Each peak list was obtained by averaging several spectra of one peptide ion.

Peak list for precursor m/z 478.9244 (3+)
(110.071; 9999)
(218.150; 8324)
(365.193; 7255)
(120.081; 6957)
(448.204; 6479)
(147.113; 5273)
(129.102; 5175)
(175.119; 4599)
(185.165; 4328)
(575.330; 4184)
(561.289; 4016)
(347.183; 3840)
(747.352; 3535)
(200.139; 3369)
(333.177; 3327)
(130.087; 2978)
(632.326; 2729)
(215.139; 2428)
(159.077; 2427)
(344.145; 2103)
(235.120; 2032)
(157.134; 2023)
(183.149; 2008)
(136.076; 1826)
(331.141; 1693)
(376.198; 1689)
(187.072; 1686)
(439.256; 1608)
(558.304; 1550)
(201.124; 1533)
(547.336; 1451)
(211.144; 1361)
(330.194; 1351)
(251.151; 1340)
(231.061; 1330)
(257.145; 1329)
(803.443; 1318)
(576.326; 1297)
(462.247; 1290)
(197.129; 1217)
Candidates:
#1 NIHPLIDALDDAK 99%
Mods: none
Formula: C63H103N17O21
Monoisotopic mass: 1433.7514 Da
Intensity explained: 76%
Taxon: Escherichia coli
Order not fixed by the main ion series: N1-H3
Assigned peaks:
(110.071; 9999) [Imm-H]
(218.150; 8324) [y2]
(365.193; 7255) [b3]
(120.081; 6957) [n/a]
(448.204; 6479) [y4]
(147.113; 5273) [y1]
(129.102; 5175) [y1-H2O]
(175.119; 4599) [n/a]
(185.165; 4328) [n/a]
(575.330; 4184) [b5]
(561.289; 4016) [y5]
(347.183; 3840) [b3-H2O]
(747.352; 3535) [y7]
(200.139; 3369) [a2]
(333.177; 3327) [y3]
(130.087; 2978) [y1-NH3]
(632.326; 2729) [y6]
(215.139; 2428) [n/a]
(159.077; 2427) [int DA-CO]
(344.145; 2103) [int LDD]
(235.120; 2032) [int HP]
(157.134; 2023) [n/a]
(183.149; 2008) [int PL-CO]
(136.076; 1826) [n/a]
(331.141; 1693) [n/a]
(376.198; 1689) [n/a]
(187.072; 1686) [int DA]
(439.256; 1608) [int PLID]
(558.304; 1550) [b5-NH3]
(201.124; 1533) [y2-NH3]
(547.336; 1451) [a5]
(211.144; 1361) [int PL]
(330.194; 1351) [n/a]
(251.151; 1340) [int IH]
(231.061; 1330) [int DD]
(257.145; 1329) [n/a]
(803.443; 1318) [b7]
(576.326; 1297) [b5 isotope]
(462.247; 1290) [b4]
(197.129; 1217) [n/a]

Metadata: Sample species: Escherichia coli. Peptides were fragmented with HCD.